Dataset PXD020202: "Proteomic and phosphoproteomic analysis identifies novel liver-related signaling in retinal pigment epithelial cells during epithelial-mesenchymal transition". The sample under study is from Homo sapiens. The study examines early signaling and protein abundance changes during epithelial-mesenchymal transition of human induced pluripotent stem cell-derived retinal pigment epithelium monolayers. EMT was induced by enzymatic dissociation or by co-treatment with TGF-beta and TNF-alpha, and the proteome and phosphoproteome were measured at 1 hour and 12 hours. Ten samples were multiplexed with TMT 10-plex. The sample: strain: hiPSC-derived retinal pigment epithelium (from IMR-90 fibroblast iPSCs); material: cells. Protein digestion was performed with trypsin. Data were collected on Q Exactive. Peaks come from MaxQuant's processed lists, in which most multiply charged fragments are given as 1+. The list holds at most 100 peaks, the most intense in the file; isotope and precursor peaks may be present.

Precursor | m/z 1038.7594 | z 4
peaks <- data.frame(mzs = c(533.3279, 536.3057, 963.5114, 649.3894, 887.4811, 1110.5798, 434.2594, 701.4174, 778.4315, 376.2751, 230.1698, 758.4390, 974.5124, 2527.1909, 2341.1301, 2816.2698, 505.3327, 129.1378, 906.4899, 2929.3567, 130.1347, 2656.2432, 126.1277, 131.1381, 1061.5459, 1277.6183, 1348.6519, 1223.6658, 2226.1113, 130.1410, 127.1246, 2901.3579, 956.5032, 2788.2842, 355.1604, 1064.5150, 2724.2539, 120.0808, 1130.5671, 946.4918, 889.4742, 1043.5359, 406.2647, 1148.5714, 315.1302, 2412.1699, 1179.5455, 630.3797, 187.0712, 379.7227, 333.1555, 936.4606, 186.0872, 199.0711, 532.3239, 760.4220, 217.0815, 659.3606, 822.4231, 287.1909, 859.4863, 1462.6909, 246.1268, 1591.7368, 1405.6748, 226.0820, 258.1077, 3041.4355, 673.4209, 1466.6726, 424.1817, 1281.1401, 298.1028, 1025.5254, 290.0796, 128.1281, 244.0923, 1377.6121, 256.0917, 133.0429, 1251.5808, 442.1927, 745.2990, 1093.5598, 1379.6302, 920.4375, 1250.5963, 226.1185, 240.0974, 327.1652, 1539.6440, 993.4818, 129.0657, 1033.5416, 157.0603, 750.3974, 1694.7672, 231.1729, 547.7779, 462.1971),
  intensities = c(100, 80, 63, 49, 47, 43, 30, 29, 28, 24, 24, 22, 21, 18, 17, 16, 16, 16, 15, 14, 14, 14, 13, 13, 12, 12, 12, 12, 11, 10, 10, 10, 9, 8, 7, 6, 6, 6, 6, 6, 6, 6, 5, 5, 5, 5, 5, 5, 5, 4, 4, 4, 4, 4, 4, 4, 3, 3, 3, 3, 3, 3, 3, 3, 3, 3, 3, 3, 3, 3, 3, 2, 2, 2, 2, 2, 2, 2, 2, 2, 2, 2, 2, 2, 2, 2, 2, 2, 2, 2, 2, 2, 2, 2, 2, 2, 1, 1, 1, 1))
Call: (tmt)-GFVPAGESSSEAGGENYK(tmt)DADEC(cam)LLFGQEIC(cam)K(tmt), probability 0.99
PTMs: a TMT 6/10/11-plex tag on the N-terminus, a TMT 6/10/11-plex tag on K18, carbamidomethylation on C23, carbamidomethylation on C31 and a TMT 6/10/11-plex tag on K32 | Formula: C171[13C]12H282N41[15N]3O61S2 | Theoretical neutral mass: 4151.0072 Da | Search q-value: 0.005 | Source protein: Latent-transforming growth factor beta-binding protein 1 (LTBP1, Q14766) | Organism: Homo sapiens | Order not shown by the fragments: N16-K18
Annotated peaks:
ion	m/z
immonium F	120.0808
reporter	126.1277
reporter	127.1246
reporter	128.1281
internal AG	129.0657
reporter	129.1378
reporter	130.1347
reporter	130.1410
reporter	131.1381
immonium C(cam)	133.0429
internal GQ	186.0872
internal GE	187.0712
internal ES-H2O	199.0711
internal ES	217.0815
internal EN-H2O	226.0820
internal PAG	226.1185
intact tag	230.1698
intact tag isotope	231.1729
internal QE-H2O	240.0974
internal EN	244.0923
internal QE	258.1077
b1	287.1909
internal EC(cam)	290.0796
internal GQE	315.1302
internal FGQ	333.1555
internal PAGE	355.1604
y1	376.2751
a2	406.2647
b2	434.2594
internal PAGES	442.1927
internal FGQE	462.1971
a3	505.3327
b3	533.3279
y2	536.3057
b4	630.3797
y3	649.3894
a5	673.4209
b5	701.4174
internal NYK(tmt)D	750.3974
b6	758.4390
y4-H2O	760.4220
y4	778.4315
a7	859.4863
b7	887.4811
y5	906.4899
y6-NH3	946.4918
b8-H2O	956.5032
y6	963.5114
b8	974.5124
b9-H2O	1043.5359
b9	1061.5459
y7-NH3	1093.5598
y7	1110.5798
b10-H2O	1130.5671
b10	1148.5714
y8	1223.6658
b11	1277.6183
y17++	1281.1401
b12	1348.6519
b13	1405.6748
b14	1462.6909
b15	1591.7368
b18	2226.1113
b19	2341.1301
b20	2412.1699
b21	2527.1909
b22	2656.2432
a23	2788.2842
b23	2816.2698
a24	2901.3579
b24	2929.3567